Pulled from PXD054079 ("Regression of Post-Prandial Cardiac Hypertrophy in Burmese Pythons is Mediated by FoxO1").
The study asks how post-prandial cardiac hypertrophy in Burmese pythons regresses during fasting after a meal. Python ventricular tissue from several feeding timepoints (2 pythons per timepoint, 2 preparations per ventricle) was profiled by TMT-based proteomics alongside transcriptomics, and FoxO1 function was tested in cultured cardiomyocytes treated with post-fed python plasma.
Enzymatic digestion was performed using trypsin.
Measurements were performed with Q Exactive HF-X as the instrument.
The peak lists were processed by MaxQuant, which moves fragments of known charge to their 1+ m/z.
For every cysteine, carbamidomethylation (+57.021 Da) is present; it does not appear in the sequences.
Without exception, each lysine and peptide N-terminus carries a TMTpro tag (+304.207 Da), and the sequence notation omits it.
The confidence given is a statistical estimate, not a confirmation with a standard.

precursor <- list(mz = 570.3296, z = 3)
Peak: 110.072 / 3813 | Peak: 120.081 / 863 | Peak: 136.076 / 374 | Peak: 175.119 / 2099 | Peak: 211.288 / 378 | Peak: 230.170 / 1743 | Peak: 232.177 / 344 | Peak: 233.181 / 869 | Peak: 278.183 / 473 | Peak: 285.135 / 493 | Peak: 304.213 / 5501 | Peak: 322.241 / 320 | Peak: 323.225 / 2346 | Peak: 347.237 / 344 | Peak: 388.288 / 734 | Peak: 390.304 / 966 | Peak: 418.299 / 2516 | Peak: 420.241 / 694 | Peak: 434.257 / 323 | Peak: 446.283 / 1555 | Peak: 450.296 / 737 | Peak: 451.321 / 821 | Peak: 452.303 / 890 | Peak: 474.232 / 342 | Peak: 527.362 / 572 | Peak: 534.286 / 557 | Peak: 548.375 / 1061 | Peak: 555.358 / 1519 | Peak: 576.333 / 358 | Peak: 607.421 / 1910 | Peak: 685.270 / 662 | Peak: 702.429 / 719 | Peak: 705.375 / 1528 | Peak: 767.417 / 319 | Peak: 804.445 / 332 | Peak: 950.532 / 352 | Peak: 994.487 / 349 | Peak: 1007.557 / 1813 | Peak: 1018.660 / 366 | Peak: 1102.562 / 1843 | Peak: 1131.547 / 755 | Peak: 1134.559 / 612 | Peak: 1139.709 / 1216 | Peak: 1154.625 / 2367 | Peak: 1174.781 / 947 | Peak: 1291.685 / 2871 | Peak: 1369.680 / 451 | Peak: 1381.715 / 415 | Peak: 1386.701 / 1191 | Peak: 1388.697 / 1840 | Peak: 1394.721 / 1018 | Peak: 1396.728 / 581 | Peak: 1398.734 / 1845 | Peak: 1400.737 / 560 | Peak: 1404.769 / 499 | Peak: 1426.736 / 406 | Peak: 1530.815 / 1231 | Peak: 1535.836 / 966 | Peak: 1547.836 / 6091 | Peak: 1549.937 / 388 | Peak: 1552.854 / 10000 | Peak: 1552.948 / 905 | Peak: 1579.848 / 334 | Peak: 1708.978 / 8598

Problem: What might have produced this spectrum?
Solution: LHFGGGGGDKR
How sure: 99%

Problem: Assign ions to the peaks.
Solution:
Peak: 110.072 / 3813 immonium H | Peak: 120.081 / 863 immonium F | Peak: 136.076 / 374 ? | Peak: 175.119 / 2099 y1 | Peak: 211.288 / 378 ? | Peak: 230.170 / 1743 ? | Peak: 232.177 / 344 ? | Peak: 233.181 / 869 ? | Peak: 278.183 / 473 b2(2+) | Peak: 285.135 / 493 ? | Peak: 304.213 / 5501 y2(2+) | Peak: 322.241 / 320 ? | Peak: 323.225 / 2346 ? | Peak: 347.237 / 344 ? | Peak: 388.288 / 734 ? | Peak: 390.304 / 966 a1 | Peak: 418.299 / 2516 b1 | Peak: 420.241 / 694 ? | Peak: 434.257 / 323 ? | Peak: 446.283 / 1555 ? | Peak: 450.296 / 737 ? | Peak: 451.321 / 821 ? | Peak: 452.303 / 890 ? | Peak: 474.232 / 342 ? | Peak: 527.362 / 572 a2 | Peak: 534.286 / 557 ? | Peak: 548.375 / 1061 ? | Peak: 555.358 / 1519 b2 | Peak: 576.333 / 358 ? | Peak: 607.421 / 1910 y2 | Peak: 685.270 / 662 ? | Peak: 702.429 / 719 b3 | Peak: 705.375 / 1528 ? | Peak: 767.417 / 319 ? | Peak: 804.445 / 332 ? | Peak: 950.532 / 352 y7 | Peak: 994.487 / 349 ? | Peak: 1007.557 / 1813 y8 | Peak: 1018.660 / 366 ? | Peak: 1102.562 / 1843 b9 | Peak: 1131.547 / 755 ? | Peak: 1134.559 / 612 ? | Peak: 1139.709 / 1216 ? | Peak: 1154.625 / 2367 y9 | Peak: 1174.781 / 947 ? | Peak: 1291.685 / 2871 y10 | Peak: 1369.680 / 451 ? | Peak: 1381.715 / 415 ? | Peak: 1386.701 / 1191 ? | Peak: 1388.697 / 1840 ? | Peak: 1394.721 / 1018 ? | Peak: 1396.728 / 581 ? | Peak: 1398.734 / 1845 ? | Peak: 1400.737 / 560 ? | Peak: 1404.769 / 499 ? | Peak: 1426.736 / 406 ? | Peak: 1530.815 / 1231 ? | Peak: 1535.836 / 966 ? | Peak: 1547.836 / 6091 ? | Peak: 1549.937 / 388 ? | Peak: 1552.854 / 10000 ? | Peak: 1552.948 / 905 ? | Peak: 1579.848 / 334 ? | Peak: 1708.978 / 8598 prec

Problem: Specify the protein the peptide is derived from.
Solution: Iron-sulfur cluster assembly factor IBA57, mitochondrial (IBA57, A0A9F2WLZ3), residues 86 to 96.

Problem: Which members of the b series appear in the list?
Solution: b1, b2, b3 and b9.

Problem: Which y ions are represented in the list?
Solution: y1, y2, y7, y8, y9 and y10.